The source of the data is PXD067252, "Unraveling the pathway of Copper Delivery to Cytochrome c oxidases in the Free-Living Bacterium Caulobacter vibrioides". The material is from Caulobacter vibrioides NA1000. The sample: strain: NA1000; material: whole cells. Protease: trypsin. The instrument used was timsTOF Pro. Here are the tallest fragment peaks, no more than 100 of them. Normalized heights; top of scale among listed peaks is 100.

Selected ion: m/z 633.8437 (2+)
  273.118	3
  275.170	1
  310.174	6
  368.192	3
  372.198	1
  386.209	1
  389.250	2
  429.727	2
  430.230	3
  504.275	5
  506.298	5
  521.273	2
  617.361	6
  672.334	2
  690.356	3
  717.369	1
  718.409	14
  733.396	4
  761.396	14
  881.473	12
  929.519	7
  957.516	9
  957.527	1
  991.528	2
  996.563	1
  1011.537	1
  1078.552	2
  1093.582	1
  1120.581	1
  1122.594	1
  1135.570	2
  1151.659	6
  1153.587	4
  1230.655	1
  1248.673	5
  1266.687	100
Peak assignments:
p	1266.687
b7	761.396
b9	957.516
a9	929.519
y2	310.174
y10	1151.659
y4	506.298
a7	733.396
b6	690.356
b8++	429.727
b10	1120.581
b7-H2O++	372.198
Call: DRFGLTAPVYK
Conf.: 95%
Modified residues: none | Elemental formula: C59H91N15O16 | Precursor error: -3.1 ppm | Intensity explained: 67% | Species: Caulobacter vibrioides | Measured neutral mass: 1265.673 Da | Residues the ladder does not order: R2-T6
Probably co-isolated: LGSQYTIDTLR (2+), giving y3 389.250, y4 504.275, y5 617.361, y6 718.409, y7 881.473, y10 1153.587